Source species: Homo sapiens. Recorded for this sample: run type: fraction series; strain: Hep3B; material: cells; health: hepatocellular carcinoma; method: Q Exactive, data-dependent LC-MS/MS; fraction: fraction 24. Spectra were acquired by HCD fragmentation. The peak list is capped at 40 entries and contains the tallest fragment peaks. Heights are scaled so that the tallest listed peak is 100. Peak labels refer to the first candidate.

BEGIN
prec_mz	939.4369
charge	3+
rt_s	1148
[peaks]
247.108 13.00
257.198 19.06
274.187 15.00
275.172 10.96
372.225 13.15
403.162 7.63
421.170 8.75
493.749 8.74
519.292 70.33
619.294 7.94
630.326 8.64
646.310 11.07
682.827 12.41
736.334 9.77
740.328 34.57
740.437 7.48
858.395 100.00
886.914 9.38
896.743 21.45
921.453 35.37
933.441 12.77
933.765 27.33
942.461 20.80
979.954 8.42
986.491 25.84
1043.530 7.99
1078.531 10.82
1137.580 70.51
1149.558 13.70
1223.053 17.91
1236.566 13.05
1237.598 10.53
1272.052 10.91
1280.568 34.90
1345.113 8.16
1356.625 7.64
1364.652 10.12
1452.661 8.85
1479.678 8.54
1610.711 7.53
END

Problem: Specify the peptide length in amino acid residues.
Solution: The peptide is 23 residues long.

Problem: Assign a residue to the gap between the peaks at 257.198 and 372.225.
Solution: The difference is 115.027, which corresponds to asparagine (N) with deamidation, residue mass 115.027.

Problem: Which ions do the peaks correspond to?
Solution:
- b2, 257.198
- y2, 274.187
- b3, 372.225
- y8++, 493.749
- y5, 646.310
- y11++, 682.827
- y12++, 740.328
- y7, 858.395
- y22+++, 896.743
- precursor-H2O+++, 933.441
- precursor-NH3+++, 933.765
- b16++, 979.954
- y8, 986.491
- b9, 1078.531
- y9, 1149.558
- y20++, 1223.053
- y10, 1236.566
- b21++, 1272.052
- y21++, 1280.568
- y11, 1364.652
- b12, 1452.661
- y12, 1479.678
- y13, 1610.711

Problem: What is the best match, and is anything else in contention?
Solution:
  KKN[+0.9840]GNYC[+57.0215]VLQMDQSYKPDENEVR, strong